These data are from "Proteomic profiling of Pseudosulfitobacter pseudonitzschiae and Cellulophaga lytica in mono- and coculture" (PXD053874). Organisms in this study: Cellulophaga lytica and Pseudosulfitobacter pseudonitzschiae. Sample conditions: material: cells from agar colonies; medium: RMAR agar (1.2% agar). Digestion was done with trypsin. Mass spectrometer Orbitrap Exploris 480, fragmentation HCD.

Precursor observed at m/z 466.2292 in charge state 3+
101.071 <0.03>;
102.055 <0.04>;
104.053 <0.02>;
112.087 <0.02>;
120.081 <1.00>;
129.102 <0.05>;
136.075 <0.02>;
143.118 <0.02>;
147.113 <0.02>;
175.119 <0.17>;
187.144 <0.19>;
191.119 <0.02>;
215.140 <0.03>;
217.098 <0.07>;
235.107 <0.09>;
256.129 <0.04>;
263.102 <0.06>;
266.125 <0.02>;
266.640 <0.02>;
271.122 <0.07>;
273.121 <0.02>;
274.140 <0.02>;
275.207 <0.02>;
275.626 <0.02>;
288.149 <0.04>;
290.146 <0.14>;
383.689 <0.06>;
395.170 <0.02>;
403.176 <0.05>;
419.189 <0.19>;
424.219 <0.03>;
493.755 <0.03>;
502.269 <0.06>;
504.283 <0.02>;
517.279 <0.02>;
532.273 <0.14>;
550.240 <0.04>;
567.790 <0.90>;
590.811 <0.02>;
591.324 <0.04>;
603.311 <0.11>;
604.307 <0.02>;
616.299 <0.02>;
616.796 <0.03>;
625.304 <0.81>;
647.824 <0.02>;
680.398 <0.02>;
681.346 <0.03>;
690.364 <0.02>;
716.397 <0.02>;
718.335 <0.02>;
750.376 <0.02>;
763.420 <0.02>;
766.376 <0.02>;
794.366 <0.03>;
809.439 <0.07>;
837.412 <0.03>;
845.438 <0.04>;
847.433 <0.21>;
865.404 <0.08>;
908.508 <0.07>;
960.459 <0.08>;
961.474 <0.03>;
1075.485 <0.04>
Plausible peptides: {"FDMRPFAIEDR": "99%"}
Mods: none
Molecular formula: C62H93N17O18S
Theoretical neutral mass: 1395.6605 Da
Matched intensity: 78%
Bond coverage: 10 of 10
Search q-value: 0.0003
Species: Cellulophaga lytica
Measured neutral mass: 1395.666 Da
Peptide ends: one end was not made by the enzyme
Residues whose order the peaks leave open: none
Marked peaks:
101.071 <0.03> [n/a];
102.055 <0.04> [imm(E)];
104.053 <0.02> [imm(M)];
112.087 <0.02> [imm(R-NH3)];
120.081 <1.00> [imm(F)];
129.102 <0.05> [n/a];
136.075 <0.02> [n/a];
143.118 <0.02> [n/a];
147.113 <0.02> [n/a];
175.119 <0.17> [y1];
187.144 <0.19> [n/a];
191.119 <0.02> [n/a];
215.140 <0.03> [n/a];
217.098 <0.07> [n/a];
235.107 <0.09> [a2];
256.129 <0.04> [n/a];
263.102 <0.06> [b2];
266.125 <0.02> [n/a];
266.640 <0.02> [y4 2+];
271.122 <0.07> [n/a];
273.121 <0.02> [y2-NH3];
274.140 <0.02> [n/a];
275.207 <0.02> [n/a];
275.626 <0.02> [b4 2+];
288.149 <0.04> [int(MR)];
290.146 <0.14> [y2];
383.689 <0.06> [n/a];
395.170 <0.02> [n/a];
403.176 <0.05> [int(DMR)];
419.189 <0.19> [y3];
424.219 <0.03> [y7 2+];
493.755 <0.03> [y8-NH3 2+];
502.269 <0.06> [y8 2+];
504.283 <0.02> [n/a];
517.279 <0.02> [n/a];
532.273 <0.14> [y4];
550.240 <0.04> [b4];
567.790 <0.90> [y9 2+];
590.811 <0.02> [n/a];
591.324 <0.04> [n/a];
603.311 <0.11> [y5];
604.307 <0.02> [n/a];
616.299 <0.02> [y10-H2O 2+];
616.796 <0.03> [y10-NH3 2+];
625.304 <0.81> [y10 2+];
647.824 <0.02> [n/a];
680.398 <0.02> [n/a];
681.346 <0.03> [n/a];
690.364 <0.02> [n/a];
716.397 <0.02> [n/a];
718.335 <0.02> [n/a];
750.376 <0.02> [y6];
763.420 <0.02> [n/a];
766.376 <0.02> [a6];
794.366 <0.03> [b6];
809.439 <0.07> [n/a];
837.412 <0.03> [a7];
845.438 <0.04> [n/a];
847.433 <0.21> [y7];
865.404 <0.08> [b7];
908.508 <0.07> [n/a];
960.459 <0.08> [n/a];
961.474 <0.03> [n/a];
1075.485 <0.04> [n/a]